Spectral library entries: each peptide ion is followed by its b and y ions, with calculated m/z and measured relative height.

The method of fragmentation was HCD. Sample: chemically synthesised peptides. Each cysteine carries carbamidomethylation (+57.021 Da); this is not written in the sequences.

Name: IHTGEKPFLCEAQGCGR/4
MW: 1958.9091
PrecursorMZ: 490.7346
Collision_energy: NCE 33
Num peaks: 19
175.119 160 y1
196.589 40 y3 2+
225.100 30 y4 2+
232.140 170 y2
251.150 420 b2
289.129 20 y5 2+
352.198 80 b3
392.171 150 y3
449.193 999 y4
455.743 80 b8 2+
512.285 190 b9 2+
538.262 90 b5
577.251 460 y5
592.300 170 b10 2+
656.821 150 b11 2+
666.357 40 b6
692.340 60 b12 2+
910.478 20 b8
1023.562 30 b9

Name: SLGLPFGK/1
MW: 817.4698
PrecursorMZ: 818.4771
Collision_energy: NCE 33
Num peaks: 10
201.123 40 b2
204.134 150 y2
258.145 230 b3
351.203 110 y3
371.229 30 b4
448.255 999 y4
468.282 20 b5
561.340 40 y5
615.350 20 b6
618.361 70 y6

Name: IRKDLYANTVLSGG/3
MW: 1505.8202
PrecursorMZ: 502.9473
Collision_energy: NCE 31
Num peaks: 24
133.061 999 y2
220.093 759 y3
257.161 20 b4 2+
270.192 60 b2
313.703 20 b5 2+
333.177 80 y4
395.235 40 b6 2+
430.753 50 b7 2+
487.775 270 b8 2+
513.314 60 b4
538.298 749 b9 2+
587.833 579 b10 2+
619.325 60 y12 2+
626.398 80 b5
644.375 110 b11 2+
647.336 80 y7
687.891 60 b12 2+
697.375 10 y13 2+
718.373 20 y8
789.462 90 b6
860.499 90 b7
974.542 70 b8
1075.589 50 b9
1174.658 70 b10

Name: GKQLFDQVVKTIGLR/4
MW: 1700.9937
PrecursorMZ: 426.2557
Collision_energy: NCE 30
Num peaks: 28
173.116 20 y3 2+
175.119 160 y1
186.124 240 b2
229.658 10 y4 2+
280.182 10 y5 2+
287.671 30 b5 2+
288.203 60 y2
314.182 220 b3
344.229 440 y6 2+
345.184 60 b6 2+
345.224 779 y3
393.763 509 y7 2+
425.919 30 y11 3+
427.266 559 b4
443.298 579 y8 2+
458.309 320 y4
507.327 310 y9 2+
559.356 999 y5
564.840 759 y10 2+
574.335 140 b5
622.854 50 b11 2+
638.375 130 y11 2+
687.451 500 y6
689.362 110 b6
786.520 260 y7
817.420 70 b7
885.588 70 y8
1015.557 10 b9

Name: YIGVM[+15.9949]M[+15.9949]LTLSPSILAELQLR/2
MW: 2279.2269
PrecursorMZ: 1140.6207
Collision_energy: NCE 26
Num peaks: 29
175.119 80 y1
277.155 30 b2
288.203 60 y2
334.176 30 b3
416.262 90 y3
433.245 30 b4
529.346 110 y4
580.280 80 b5
658.388 100 y5
727.315 80 b6
729.425 130 y6
840.399 220 b7
842.509 180 y7
924.502 170 y16 2+
941.447 140 b8
955.594 10 y8
974.036 30 y17 2+
1002.547 150 y18 2+
1042.625 30 y9
1054.531 240 b9
1059.089 30 y19 2+
1139.678 999 y10
1141.563 859 b10
1226.710 879 y11
1339.794 240 y12
1438.732 10 b13
1440.842 290 y13
1553.926 60 y14
1700.962 30 y15

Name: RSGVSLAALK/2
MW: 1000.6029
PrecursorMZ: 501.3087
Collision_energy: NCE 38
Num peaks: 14
147.113 669 y1
244.135 20 b5 2+
260.197 310 y2
300.677 30 b6 2+
331.234 70 y3
336.195 80 b7 2+
400.230 20 b4
402.271 40 y4
487.262 150 b5
600.346 440 b6
671.383 669 b7
742.421 999 b8
845.509 30 y9
855.505 160 b9

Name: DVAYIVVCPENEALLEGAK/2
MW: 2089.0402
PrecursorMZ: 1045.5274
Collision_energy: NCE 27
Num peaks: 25
147.113 20 y1
215.103 150 b2
275.171 110 y3
286.140 659 b3
449.203 829 b4
517.298 120 y5
562.287 669 b5
585.804 20 y11 2+
630.382 60 y6
661.356 579 b6
665.819 80 y12 2+
701.419 60 y7
760.424 200 b7
764.887 20 y14 2+
830.462 40 y8
902.961 10 y16 2+
920.455 70 b8
944.505 60 y9
1073.547 30 y10
1170.600 999 y11
1330.631 959 y12
1429.699 679 y13
1528.768 529 y14
1573.757 10 b14
1641.852 140 y15

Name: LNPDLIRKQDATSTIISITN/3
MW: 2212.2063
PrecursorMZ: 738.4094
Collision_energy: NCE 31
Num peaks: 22
133.061 619 y1
228.134 350 b2
234.108 999 y2
347.193 40 y3
434.225 30 y4
440.214 20 b4
547.309 30 y5
553.298 50 b5
666.382 40 b6
683.378 20 b12 2+
726.894 10 b13 2+
774.423 20 y14 2+
777.418 190 b14 2+
822.483 40 b7
833.960 190 b15 2+
890.502 70 b16 2+
934.018 80 b17 2+
990.560 20 b18 2+
993.547 20 y18 2+
1041.084 10 b19 2+
1078.637 20 b9
1193.664 10 b10

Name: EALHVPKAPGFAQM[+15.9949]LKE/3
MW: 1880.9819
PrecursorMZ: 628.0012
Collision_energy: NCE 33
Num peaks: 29
148.060 110 y1
201.087 60 b2
226.119 20 b4 2+
276.155 230 y2
314.171 70 b3
389.239 60 y3
423.745 120 b8 2+
451.230 999 b4
472.272 60 b9 2+
518.760 420 y9 2+
536.275 90 y4
550.298 849 b5
574.317 60 b11 2+
609.835 80 b12 2+
618.326 30 y11 2+
664.333 60 y5
666.853 180 y12 2+
673.864 120 b13 2+
716.387 80 y13 2+
735.371 140 y6
747.382 80 b14 2+
775.446 40 b7
784.916 70 y14 2+
846.483 70 b8
882.439 80 y7
939.460 160 y8
1036.513 240 y9
1107.550 60 y10
1332.698 70 y12